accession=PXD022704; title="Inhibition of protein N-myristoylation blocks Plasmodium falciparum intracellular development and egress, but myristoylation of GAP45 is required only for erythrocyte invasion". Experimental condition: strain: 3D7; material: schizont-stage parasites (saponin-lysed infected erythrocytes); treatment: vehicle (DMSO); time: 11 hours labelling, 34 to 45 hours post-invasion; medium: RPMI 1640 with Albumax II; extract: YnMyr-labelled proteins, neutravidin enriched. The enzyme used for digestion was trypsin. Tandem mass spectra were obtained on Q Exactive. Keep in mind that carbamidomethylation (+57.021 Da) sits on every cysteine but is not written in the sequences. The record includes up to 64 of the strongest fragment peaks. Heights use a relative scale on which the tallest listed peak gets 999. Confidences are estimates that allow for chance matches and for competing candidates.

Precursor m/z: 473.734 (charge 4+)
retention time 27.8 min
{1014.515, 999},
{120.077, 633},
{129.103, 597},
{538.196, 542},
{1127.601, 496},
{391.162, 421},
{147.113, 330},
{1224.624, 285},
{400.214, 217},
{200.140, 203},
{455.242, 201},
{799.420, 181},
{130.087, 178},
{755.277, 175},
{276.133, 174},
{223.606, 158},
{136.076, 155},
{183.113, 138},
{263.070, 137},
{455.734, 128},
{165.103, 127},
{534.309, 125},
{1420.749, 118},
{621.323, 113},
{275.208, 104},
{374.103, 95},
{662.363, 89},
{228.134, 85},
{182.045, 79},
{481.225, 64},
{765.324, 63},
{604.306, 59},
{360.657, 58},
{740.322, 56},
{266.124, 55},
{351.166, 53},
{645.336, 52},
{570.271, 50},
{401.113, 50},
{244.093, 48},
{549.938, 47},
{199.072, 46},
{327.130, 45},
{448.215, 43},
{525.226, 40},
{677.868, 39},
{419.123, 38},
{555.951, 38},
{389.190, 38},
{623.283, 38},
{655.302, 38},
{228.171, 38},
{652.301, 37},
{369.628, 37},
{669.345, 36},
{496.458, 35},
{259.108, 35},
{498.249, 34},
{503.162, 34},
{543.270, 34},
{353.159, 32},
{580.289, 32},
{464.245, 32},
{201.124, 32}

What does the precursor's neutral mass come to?
1890.907 Da = 4 × (m/z − 1.00728).

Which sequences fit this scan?
FQDM(ox)LNISQHQCVKK (secure)

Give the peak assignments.
129.103 → y1-H2O
130.087 → y1-NH3
147.113 → y1
183.113 → IS-H2O internal
200.140 → LN-CO internal
201.124 → IS internal
228.134 → LN internal
228.171 → VK internal
244.093 → QD internal
259.108 → b2-NH3
263.070 → DM(ox) internal
266.124 → QH internal
275.208 → y2
276.133 → b2
353.159 → SQH internal
391.162 → b3
400.214 → y6++
455.734 → y7-NH3++
464.245 → y7++
525.226 → HQCV internal
534.309 → y4
538.196 → b4
621.323 → y10++
645.336 → y5-NH3
662.363 → y5
677.868 → y11++
765.324 → b6
799.420 → y6
1014.515 → y8
1127.601 → y9
1224.624 → y10-NH3

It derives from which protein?
Merozoite surface protein 1 (MSP1, Q8I0U8), residues 1602 to 1616.

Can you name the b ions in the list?
b2, b3, b4 and b6.

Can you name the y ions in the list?
y1, y2, y4, y5, y6, y7, y8, y9, y10 and y11.

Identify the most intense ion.
It is y8 at m/z 1014.515: the last 8 residues (SQHQCVKK), charge 1+.